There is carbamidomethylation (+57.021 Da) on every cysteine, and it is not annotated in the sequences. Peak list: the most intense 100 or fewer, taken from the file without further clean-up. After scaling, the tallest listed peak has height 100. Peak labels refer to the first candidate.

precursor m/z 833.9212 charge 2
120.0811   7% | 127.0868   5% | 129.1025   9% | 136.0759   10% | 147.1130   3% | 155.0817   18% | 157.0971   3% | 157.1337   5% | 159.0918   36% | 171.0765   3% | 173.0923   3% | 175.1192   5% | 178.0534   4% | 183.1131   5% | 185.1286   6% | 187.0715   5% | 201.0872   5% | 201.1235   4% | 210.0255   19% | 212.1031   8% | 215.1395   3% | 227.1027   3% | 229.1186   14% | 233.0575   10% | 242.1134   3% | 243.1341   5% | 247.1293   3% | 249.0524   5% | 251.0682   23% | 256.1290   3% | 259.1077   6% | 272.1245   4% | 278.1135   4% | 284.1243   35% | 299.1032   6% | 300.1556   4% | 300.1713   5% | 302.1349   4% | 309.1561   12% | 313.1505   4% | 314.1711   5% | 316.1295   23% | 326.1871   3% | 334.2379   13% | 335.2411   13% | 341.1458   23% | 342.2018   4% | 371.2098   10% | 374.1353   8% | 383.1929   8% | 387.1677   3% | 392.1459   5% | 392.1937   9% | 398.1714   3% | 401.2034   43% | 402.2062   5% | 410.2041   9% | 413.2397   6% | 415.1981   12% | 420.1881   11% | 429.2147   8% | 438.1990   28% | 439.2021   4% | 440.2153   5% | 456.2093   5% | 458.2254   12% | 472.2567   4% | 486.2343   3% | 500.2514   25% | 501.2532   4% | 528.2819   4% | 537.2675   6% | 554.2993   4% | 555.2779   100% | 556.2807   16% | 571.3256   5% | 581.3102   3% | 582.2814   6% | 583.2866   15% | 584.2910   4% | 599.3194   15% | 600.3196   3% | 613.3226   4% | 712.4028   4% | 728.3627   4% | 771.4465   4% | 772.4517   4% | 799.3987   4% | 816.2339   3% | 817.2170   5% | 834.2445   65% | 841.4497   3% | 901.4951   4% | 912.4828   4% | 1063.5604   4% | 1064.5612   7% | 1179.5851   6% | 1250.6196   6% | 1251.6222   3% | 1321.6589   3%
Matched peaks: 555.28 [y6] | 401.20 [y4] | 159.09 [W immonium] | 284.12 [int EPG] | 438.20 [int PGPGE] | 500.25 [b4] | 341.15 [int GPGE] | 556.28 [y6 isotope] | 599.32 [b5] | 229.12 [y2-H2O] | 458.23 [y5] | 415.20 [int WEV] | 309.16 [int PGPG] | 371.21 [b3] | 383.19 [y4-H2O] | 212.10 [int GPG] | 429.21 [int LWE] | 537.27 [y6-H2O] | 413.24 [int VIEA] | 185.13 [b2] | 314.17 [int IEA] | 157.13 [a2] | 571.33 [a5] | 440.22 [y5-H2O] | 402.21 [y4 isotope] | 528.28 [int LWEV] | 501.25 [b4 isotope] | 272.12 [int EAA] | 712.40 [b6] | 472.26 [a4] | 439.20 [int PGPGE isotope] | 342.20 [int EVI] | 912.48 [b8] | 247.13 [y2] | 581.31 [b5-H2O] | 841.45 [b7] | 600.32 [b5 isotope]
Best hit: ALWEVIEAAEPGPGEV
Est. probability: 99%
Chemical formula: C76H115N17O25
Mass error: +1.7 ppm
Share of listed intensity explained: 52%
Backbone bonds with an ion: 11 of 15
Precursor neutral mass: 1665.828 Da
Specificity: one end was not made by the enzyme
Stretches of unproven order: A1-L2, A9-E10, P13-G14, E15-V16

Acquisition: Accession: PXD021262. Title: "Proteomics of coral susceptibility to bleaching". The sample: organism: Montipora capitata; material: coral tissue and skeletal matrix. Digestion of the proteins employed trypsin. MS2 spectra: HCD, acquired on Q Exactive.